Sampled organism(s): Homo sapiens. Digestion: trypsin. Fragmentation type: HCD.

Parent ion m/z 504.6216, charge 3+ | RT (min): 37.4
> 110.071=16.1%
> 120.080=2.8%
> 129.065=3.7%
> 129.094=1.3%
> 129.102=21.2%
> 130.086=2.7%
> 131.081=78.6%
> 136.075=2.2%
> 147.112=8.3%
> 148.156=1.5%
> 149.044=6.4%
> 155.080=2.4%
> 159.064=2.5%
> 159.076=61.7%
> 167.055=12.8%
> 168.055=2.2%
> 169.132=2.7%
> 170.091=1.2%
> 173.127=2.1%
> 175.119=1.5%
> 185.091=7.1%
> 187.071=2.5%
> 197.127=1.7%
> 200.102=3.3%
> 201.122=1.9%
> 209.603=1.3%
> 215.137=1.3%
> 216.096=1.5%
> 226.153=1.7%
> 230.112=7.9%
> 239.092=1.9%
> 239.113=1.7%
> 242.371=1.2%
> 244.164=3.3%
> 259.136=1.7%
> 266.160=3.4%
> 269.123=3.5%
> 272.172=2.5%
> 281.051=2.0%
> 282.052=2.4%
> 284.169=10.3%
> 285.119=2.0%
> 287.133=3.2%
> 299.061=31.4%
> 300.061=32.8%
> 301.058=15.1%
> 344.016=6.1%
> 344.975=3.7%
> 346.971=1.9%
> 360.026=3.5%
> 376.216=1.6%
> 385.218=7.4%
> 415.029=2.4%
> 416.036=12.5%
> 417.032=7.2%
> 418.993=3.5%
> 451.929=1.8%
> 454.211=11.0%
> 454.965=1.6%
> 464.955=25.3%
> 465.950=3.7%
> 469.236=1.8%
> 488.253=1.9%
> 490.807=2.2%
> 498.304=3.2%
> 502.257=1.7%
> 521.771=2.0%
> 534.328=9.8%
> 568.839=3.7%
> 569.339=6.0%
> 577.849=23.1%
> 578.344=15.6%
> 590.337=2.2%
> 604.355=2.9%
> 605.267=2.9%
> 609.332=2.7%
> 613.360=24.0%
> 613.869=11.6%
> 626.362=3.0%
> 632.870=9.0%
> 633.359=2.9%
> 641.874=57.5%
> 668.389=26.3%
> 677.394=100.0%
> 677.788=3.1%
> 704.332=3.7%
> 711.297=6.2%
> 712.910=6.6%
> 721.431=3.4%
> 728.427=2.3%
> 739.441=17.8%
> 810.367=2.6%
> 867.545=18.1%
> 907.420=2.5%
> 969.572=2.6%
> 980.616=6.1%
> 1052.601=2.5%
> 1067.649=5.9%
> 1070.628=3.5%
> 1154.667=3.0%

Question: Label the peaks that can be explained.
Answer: 147.112 = y(1) | 284.169 = y(2) | 385.218 = y(3) | 498.304 = y(4) | 626.362 = y(5) | 739.441 = y(6) | 867.545 = y(7) | 980.616 = y(8) | 490.807 = y(8)^2 | 1067.649 = y(9) | 534.328 = y(9)^2 | 1154.667 = y(10) | 577.849 = y(10)^2 | 613.360 = y(11)^2 | 641.874 = y(12)^2 | 677.394 = y(13)^2 | 451.929 = y(13)^3 | 712.910 = y(14)^2 | 159.076 = b(2) | 230.112 = b(3) | 287.133 = b(4) | 129.102 = y(1)-18 | 130.086 = y(1)-17 | 266.160 = y(2)-18 | 609.332 = y(5)-17 | 721.431 = y(6)-18 | 568.839 = y(10)-18^2 | 569.339 = y(10)-17^2 | 604.355 = y(11)-18^2 | 632.870 = y(12)-18^2 | 633.359 = y(12)-17^2 | 668.389 = y(13)-18^2 | 269.123 = b(4)-18 | 131.081 = a(2) | 129.065 = internal AG | 173.127 = internal SL-28 | 197.127 = internal LT-18 | 200.102 = internal AAG | 201.122 = internal SL | 215.137 = internal LT | 216.096 = internal GAS | 239.113 = internal TH | 110.071 = immonium H

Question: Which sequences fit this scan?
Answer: SAAGASSLKLQLTHK
Probability correct: 99%